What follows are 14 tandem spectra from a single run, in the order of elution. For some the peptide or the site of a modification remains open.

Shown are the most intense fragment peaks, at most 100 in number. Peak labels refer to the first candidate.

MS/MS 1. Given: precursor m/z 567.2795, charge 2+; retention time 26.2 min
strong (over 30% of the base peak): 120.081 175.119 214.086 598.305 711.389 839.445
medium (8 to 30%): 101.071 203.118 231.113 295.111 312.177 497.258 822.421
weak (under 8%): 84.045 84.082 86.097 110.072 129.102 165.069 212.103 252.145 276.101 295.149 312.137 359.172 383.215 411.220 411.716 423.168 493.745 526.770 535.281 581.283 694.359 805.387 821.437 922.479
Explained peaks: [(175.119, "y1 +R"), (312.177, "y2 +H"), (383.215, "y3 +A"), (497.258, "y4 +N"), (598.305, "y5 +T"), (711.389, "y6 +L"), (839.445, "y7 +Q"), (493.745, "y8^2+ +M(+15.99)"), (295.111, "b2 +FM(+15.99)"), (423.168, "b3 +Q"), (295.149, "y2-NH3"), (581.283, "y5-NH3"), (694.359, "y6-NH3"), (821.437, "y7-H2O"), (822.421, "y7-NH3"), (411.220, "y7-H2O^2+"), (411.716, "y7-NH3^2+"), (922.479, "y8-CH4SO"), (231.113, "b2-CH4SO"), (359.172, "b3-CH4SO"), (535.281, "precursor-CH4SO^2+"), (276.101, "internal M(+15.99)Q"), (84.045, "immonium Q-NH3"), (86.097, "immonium L/I"), (101.071, "immonium Q"), (110.072, "immonium H"), (120.081, "immonium F")]
Leading candidate: FM(+15.99)QLTNAHR
Assignment confidence: 99%
Error: -0.3 ppm

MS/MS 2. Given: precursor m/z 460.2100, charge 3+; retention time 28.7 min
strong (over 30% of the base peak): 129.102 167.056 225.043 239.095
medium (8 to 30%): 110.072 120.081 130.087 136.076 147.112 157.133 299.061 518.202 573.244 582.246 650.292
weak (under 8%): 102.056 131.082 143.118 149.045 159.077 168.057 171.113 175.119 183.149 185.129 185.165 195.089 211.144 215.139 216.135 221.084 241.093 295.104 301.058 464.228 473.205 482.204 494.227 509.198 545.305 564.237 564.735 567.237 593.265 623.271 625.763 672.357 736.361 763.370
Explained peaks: nothing assigned
Leading candidate: not identified

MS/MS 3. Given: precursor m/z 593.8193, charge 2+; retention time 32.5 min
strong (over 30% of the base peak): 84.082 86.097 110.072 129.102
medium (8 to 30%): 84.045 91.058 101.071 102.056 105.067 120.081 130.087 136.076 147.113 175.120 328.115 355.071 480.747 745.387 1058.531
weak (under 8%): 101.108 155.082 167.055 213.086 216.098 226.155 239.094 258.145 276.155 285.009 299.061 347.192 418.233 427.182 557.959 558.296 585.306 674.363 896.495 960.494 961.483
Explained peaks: [(147.113, "y1 +K"), (276.155, "y2 +E"), (347.192, "y3 +A"), (418.233, "y4 +A"), (961.483, "y9"), (1058.531, "y10 +P"), (226.155, "b2 +KP"), (129.102, "y1-H2O"), (130.087, "y1-NH3"), (258.145, "y2-H2O"), (101.108, "a1"), (585.306, "precursor-NH3^2+"), (328.115, "internal PDD"), (427.182, "internal PDDV"), (84.045, "immonium E-H2O"), (84.082, "immonium K-NH3"), (86.097, "immonium L/I"), (102.056, "immonium E")]
Leading candidate: KPDDVLTAAEK
Assignment confidence: 99%
Error: -0.1 ppm

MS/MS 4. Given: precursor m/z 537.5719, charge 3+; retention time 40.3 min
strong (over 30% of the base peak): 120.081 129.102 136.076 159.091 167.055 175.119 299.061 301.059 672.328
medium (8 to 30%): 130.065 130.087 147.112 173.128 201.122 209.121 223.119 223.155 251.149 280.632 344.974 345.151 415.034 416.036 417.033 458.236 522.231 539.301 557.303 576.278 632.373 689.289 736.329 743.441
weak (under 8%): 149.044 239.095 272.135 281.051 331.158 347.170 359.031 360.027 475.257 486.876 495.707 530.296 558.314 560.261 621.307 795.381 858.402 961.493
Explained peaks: [(175.119, "y1 +R"), (522.231, "y4 +AM(+15.99)E"), (621.307, "y5 +V"), (736.329, "y6 +D"), (251.149, "b2 +HI"), (223.119, "b4^2+ +GH"), (560.261, "b5 +D"), (280.632, "b5^2+"), (689.289, "b6 +E"), (345.151, "b6^2+"), (495.707, "b8^2+ +WD"), (458.236, "y4-CH4SO"), (557.303, "y5-CH4SO"), (672.328, "y6-CH4SO"), (223.155, "a2"), (159.091, "immonium W")]
Leading candidate: HIGHDEWDVAM(+15.99)ER
Assignment confidence: 99%
Error: -0.3 ppm

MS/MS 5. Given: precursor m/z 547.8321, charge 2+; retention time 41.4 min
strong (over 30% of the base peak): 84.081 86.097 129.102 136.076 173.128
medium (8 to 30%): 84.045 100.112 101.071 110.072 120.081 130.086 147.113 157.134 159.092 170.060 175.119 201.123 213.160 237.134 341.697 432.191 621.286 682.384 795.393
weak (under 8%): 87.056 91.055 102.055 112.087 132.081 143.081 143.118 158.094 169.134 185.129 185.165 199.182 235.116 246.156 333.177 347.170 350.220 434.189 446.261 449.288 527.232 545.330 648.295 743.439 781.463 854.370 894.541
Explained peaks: [(147.113, "y1 +K"), (333.177, "y3 +GE"), (446.261, "y4 +I"), (545.330, "y5 +V"), (682.384, "y6 +H"), (341.697, "y6^2+"), (781.463, "y7 +V"), (894.541, "y8 +L"), (201.123, "b2 +TV"), (129.102, "y1-H2O"), (130.086, "y1-NH3"), (173.128, "a2"), (185.165, "internal VL-CO"), (213.160, "internal VL"), (237.134, "internal VH"), (350.220, "internal LVH"), (449.288, "internal VLVH"), (84.045, "immonium E-H2O"), (84.081, "immonium K-NH3"), (86.097, "immonium L/I"), (102.055, "immonium E"), (110.072, "immonium H")]
Leading candidate: TVLVHVIGEK
Assignment confidence: 99%
Error: +0.1 ppm

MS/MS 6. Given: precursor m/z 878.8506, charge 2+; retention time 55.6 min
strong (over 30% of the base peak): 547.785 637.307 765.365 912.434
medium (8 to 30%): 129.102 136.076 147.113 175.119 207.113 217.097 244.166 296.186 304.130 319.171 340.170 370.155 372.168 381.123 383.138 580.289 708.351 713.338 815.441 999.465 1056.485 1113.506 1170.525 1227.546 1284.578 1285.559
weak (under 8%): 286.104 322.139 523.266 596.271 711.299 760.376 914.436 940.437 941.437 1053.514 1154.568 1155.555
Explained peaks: nothing assigned
Leading candidate: unknown

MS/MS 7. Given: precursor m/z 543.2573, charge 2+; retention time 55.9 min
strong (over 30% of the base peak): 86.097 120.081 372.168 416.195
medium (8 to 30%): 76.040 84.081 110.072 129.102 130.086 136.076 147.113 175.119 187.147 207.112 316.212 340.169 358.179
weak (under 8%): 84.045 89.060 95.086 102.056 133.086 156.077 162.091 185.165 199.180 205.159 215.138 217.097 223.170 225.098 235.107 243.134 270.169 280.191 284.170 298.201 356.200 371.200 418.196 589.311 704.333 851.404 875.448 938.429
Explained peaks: [(147.113, "y1 +K"), (284.170, "y2 +H"), (371.200, "y3 +S"), (589.311, "y5 +AF"), (704.333, "y6 +D"), (851.404, "y7 +F"), (938.429, "y8 +S"), (235.107, "b2 +FS"), (129.102, "y1-H2O"), (130.086, "y1-NH3"), (217.097, "b2-H2O"), (207.112, "a2"), (84.081, "immonium K-NH3"), (110.072, "immonium H"), (120.081, "immonium F")]
Leading candidate: FSFDAFSHK
Assignment confidence: 99%
Error: +2.1 ppm

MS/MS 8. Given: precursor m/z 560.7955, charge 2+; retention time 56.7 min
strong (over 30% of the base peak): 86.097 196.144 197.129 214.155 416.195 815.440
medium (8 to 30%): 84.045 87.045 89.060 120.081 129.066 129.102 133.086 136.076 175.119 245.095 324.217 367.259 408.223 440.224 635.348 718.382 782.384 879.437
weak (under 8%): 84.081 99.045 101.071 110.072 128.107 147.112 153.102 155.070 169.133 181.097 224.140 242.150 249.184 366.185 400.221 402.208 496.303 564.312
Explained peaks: [(175.119, "y1 +R"), (564.312, "y4 +FLE"), (635.348, "y5 +A"), (782.384, "y6 +M(+15.99)"), (879.437, "y7 +P"), (440.224, "y7^2+"), (242.150, "b2 +QI"), (400.221, "y3-NH3"), (718.382, "y6-CH4SO"), (815.440, "y7-CH4SO"), (408.223, "y7-CH4SO^2+"), (224.140, "b2-H2O"), (101.071, "a1"), (214.155, "a2"), (84.045, "immonium E-H2O"), (86.097, "immonium L/I"), (120.081, "immonium F")]
Leading candidate: QIPM(+15.99)AFLER
Assignment confidence: 95%
Error: +1.6 ppm

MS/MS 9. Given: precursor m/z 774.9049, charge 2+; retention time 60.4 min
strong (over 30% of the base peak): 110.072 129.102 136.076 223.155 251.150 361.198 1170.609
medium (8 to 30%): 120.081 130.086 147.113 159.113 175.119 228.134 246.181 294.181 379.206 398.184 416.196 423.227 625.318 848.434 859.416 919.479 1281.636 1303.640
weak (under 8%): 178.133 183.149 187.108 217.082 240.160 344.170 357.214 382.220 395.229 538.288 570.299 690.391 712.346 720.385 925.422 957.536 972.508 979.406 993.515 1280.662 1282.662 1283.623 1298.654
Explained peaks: [(147.113, "y1 +K"), (246.181, "y2 +V"), (538.288, "y4 +YE"), (625.318, "y5 +S"), (712.346, "y6 +S"), (859.416, "y7 +F"), (972.508, "y8 +I"), (1170.609, "y10 +PT"), (1298.654, "y11 +Q"), (251.150, "b2 +HL"), (379.206, "b3 +Q"), (690.391, "b6 +PTI"), (1303.640, "b11"), (129.102, "y1-H2O"), (130.086, "y1-NH3"), (357.214, "y3-H2O"), (1280.662, "y11-H2O"), (1281.636, "y11-NH3"), (361.198, "b3-H2O"), (993.515, "b9-H2O"), (223.155, "a2"), (110.072, "immonium H"), (120.081, "immonium F"), (136.076, "immonium Y")]
Leading candidate: HLQPTIFSSYEVK
Assignment confidence: 99%
Error: -2.0 ppm

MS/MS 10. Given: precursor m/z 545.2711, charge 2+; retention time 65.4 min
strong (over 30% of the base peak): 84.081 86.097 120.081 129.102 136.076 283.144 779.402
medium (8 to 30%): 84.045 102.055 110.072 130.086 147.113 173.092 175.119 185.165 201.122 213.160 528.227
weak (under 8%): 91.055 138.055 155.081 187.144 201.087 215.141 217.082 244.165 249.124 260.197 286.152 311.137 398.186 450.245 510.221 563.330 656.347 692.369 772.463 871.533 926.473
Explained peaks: [(175.119, "y1 +R"), (450.245, "y3 +FQ"), (563.330, "y4 +L"), (692.369, "y5 +E"), (779.402, "y6 +S"), (926.473, "y7 +F"), (311.137, "b2 +YF"), (286.152, "y2-NH3"), (283.144, "a2"), (217.082, "internal SE"), (84.045, "immonium E-H2O"), (86.097, "immonium L/I"), (102.055, "immonium E"), (120.081, "immonium F"), (136.076, "immonium Y")]
Leading candidate: YFSELFQR
Assignment confidence: 99%
Error: -1.3 ppm

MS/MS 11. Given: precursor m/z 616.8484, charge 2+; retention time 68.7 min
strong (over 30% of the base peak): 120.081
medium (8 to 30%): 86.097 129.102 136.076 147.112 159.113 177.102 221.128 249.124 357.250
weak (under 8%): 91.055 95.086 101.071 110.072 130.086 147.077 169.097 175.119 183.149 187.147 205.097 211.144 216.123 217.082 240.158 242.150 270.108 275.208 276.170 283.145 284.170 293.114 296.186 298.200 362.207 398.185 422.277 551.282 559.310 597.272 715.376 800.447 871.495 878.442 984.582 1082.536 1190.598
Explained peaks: [(147.112, "y1 +K"), (357.250, "y3 +PL"), (559.310, "y5 +SD"), (800.447, "y7 +LQ"), (871.495, "y8 +A"), (984.582, "y9 +L"), (249.124, "b2 +TF"), (362.207, "b3 +L"), (129.102, "y1-H2O"), (130.086, "y1-NH3"), (221.128, "a2"), (183.149, "internal PL-CO"), (211.144, "internal PL"), (242.150, "internal LQ"), (86.097, "immonium L/I"), (101.071, "immonium Q"), (120.081, "immonium F")]
Leading candidate: TFLALQSDPLK
Assignment confidence: 99%
Error: +0.8 ppm

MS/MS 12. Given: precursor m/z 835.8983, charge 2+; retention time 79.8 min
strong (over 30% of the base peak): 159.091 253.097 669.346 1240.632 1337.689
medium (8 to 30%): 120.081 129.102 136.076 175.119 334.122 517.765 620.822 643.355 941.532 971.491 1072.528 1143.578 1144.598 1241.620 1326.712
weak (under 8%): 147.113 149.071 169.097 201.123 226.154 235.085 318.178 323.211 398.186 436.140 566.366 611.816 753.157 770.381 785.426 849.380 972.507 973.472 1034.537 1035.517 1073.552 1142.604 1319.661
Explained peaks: [(785.426, "y6"), (971.491, "y8 +GE"), (1072.528, "y9 +T"), (1143.578, "y10 +A"), (1240.632, "y11 +P"), (620.822, "y11^2+"), (1337.689, "y12 +P"), (669.346, "y12^2+"), (334.122, "b2 +WM(+15.99)"), (611.816, "y11-H2O^2+"), (1319.661, "y12-H2O"), (169.097, "internal PA"), (159.091, "immonium W")]
Leading candidate: WM(+15.99)PPATGELRPDVW
Assignment confidence: 85%
Alternative assignments: none of these [15%]
Error: -6.1 ppm

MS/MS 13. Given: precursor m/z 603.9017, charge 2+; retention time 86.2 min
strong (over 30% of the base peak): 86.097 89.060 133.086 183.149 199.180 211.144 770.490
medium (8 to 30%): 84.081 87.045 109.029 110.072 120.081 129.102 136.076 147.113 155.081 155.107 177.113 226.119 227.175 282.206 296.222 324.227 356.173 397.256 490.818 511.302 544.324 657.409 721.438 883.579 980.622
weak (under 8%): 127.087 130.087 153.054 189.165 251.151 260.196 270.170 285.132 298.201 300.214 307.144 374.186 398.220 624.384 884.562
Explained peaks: [(147.113, "y1 +K"), (260.196, "y2 +L"), (397.256, "y3 +H"), (544.324, "y4 +F"), (657.409, "y5 +I"), (770.490, "y6 +I"), (883.579, "y7 +L"), (980.622, "y8 +P"), (490.818, "y8^2+"), (227.175, "b2 +II"), (324.227, "b3 +P"), (129.102, "y1-H2O"), (130.087, "y1-NH3"), (199.180, "a2"), (183.149, "internal IP-CO"), (211.144, "internal IP"), (251.151, "internal HL"), (285.132, "internal FH"), (398.220, "internal IFH"), (511.302, "internal IIFH"), (721.438, "internal PLIIFH"), (84.081, "immonium K-NH3"), (86.097, "immonium L/I"), (110.072, "immonium H"), (120.081, "immonium F")]
Leading candidate: IIPLIIFHLK
Assignment confidence: 99%
Error: -1.0 ppm

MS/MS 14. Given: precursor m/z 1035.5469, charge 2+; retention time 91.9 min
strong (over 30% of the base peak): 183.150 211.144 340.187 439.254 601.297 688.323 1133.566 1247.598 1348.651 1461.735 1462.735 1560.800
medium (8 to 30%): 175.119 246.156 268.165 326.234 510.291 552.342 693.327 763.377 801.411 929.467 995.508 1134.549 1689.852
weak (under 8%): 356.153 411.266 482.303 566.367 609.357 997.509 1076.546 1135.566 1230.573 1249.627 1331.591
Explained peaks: [(175.119, "y1 +R"), (246.156, "y2 +A"), (601.297, "y5 +PEE"), (688.323, "y6 +S"), (801.411, "y7 +I"), (929.467, "y8 +Q"), (1076.546, "y9 +F"), (1133.566, "y10 +G"), (1247.598, "y11 +N"), (1348.651, "y12 +T"), (1461.735, "y13 +I"), (1560.800, "y14 +V"), (1689.852, "y15 +E"), (268.165, "b3 +GLP"), (510.291, "b5 +LE"), (609.357, "b6 +V"), (1230.573, "y11-NH3"), (183.150, "internal LP-CO"), (211.144, "internal LP"), (340.187, "internal PLE"), (439.254, "internal PLEV"), (552.342, "internal PLEVI"), (1462.735, "y13 iso1")]
Leading candidate: GLPLEVITNGFQISPEEAR
Assignment confidence: 99%
Error: -0.0 ppm

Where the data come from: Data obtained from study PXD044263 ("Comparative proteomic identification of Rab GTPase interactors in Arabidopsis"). Sample origin: Arabidopsis thaliana. The study sought candidate interactors of post-Golgi Rab GTPases in Arabidopsis roots. GFP-tagged RAB-A5c, RAB-A2a and RAB-G3f were pulled down with anti-GFP beads from crosslinked microsomes, with untagged wild-type Col-0 plants as control, about three replicates per line. Interactor lists were ranked by comparing the proteomes. Recorded for this sample: strain: Col-0; material: roots; treatment: naphthyl acetic acid; dose: 5 µM; time: 3 days after treatment (17 days growth); medium: 0.3x Murashige and Skoog, 1% sucrose, liquid; extract: anti-GFP co-immunoprecipitation of crosslinked microsomes. Cleavage enzyme: trypsin. These spectra were measured on Q Exactive.